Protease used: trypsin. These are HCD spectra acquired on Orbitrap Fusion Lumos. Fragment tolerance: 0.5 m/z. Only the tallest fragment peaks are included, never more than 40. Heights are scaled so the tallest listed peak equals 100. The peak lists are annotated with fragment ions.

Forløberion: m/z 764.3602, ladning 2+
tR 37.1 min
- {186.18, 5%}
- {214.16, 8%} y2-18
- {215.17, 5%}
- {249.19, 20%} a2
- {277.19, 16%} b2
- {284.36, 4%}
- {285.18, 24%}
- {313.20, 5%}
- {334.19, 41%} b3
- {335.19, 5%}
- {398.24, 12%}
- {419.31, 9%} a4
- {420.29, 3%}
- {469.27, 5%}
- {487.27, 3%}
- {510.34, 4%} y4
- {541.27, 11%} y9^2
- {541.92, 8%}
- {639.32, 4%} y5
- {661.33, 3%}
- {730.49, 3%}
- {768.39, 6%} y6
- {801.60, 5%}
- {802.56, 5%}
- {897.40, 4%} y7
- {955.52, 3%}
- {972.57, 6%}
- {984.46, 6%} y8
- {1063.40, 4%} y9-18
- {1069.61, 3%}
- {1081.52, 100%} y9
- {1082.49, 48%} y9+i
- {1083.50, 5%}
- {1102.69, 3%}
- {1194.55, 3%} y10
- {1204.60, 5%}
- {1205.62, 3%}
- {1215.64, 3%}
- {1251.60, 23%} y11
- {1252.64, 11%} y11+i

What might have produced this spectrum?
{"YLGLPSEEEFMGR": "99%"}

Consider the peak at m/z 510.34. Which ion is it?
The ion at m/z 510.34 is y4, corresponding to the last 4 residues (FMGR), charge 1+.

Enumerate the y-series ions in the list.
y4, y5, y6, y7, y8, y9, y10 and y11.

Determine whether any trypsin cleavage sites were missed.
No missed cleavages.